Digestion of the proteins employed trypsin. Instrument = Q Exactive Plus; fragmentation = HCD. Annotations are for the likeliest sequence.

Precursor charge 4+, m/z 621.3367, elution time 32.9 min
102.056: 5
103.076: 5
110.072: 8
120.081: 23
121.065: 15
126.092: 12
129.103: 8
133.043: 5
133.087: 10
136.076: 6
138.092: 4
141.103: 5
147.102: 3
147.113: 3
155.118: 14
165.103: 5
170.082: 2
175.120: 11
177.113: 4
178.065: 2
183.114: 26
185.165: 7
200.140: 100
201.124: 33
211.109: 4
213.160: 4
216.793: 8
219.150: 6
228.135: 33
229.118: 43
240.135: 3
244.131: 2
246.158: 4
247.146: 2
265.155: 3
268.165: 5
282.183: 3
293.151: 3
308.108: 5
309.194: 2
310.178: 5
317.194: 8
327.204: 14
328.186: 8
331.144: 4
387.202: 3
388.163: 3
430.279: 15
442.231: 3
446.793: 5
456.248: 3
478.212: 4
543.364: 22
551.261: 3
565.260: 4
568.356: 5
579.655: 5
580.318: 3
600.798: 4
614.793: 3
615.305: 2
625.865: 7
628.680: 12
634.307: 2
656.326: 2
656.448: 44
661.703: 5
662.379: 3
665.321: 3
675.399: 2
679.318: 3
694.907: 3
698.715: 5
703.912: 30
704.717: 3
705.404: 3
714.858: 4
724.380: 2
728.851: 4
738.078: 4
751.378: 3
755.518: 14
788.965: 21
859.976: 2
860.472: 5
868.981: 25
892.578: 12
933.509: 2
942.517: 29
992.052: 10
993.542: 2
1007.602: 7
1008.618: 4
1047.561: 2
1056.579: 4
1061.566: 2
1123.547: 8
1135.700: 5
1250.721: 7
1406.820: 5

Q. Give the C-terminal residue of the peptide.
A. Arginine (R).

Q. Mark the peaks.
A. 102.056 Imm-E, 110.072 Imm-H, 120.081 Imm-F, 133.043 Imm-C(cam), 175.120 y1, 185.165 LV-CO internal, 200.140 a2, 201.124 VE-CO internal, 211.109 b2-NH3, 213.160 LV internal, 219.150 VF-CO internal, 228.135 b2, 229.118 VE internal, 244.131 DK internal, 246.158 y2, 247.146 VF internal, 308.108 FC(cam) internal, 309.194 b3-H2O, 310.178 b3-NH3, 317.194 y3, 327.204 b3, 328.186 VEV internal, 430.279 y4, 446.793 y8²⁺, 456.248 b4, 543.364 y5, 568.356 y10²⁺, 625.865 y11²⁺, 656.448 y6, 675.399 y12²⁺, 694.907 y13-H2O²⁺, 703.912 y13²⁺, 755.518 y7, 892.578 y8, 1007.602 y9, 1008.618 y9 M+1, 1135.700 y10, 1250.721 y11, 1406.820 y13

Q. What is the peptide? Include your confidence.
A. NLVEVFC(cam)K(mal)GVDKDHVLLLAAR
Est. probability: 99%
Next best: none found

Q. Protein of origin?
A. Plasma membrane ATPase (ZEAMMB73_Zm00001d026490, A0A1D6JGC8), residues 344 to 364 (shared; other genes: 5).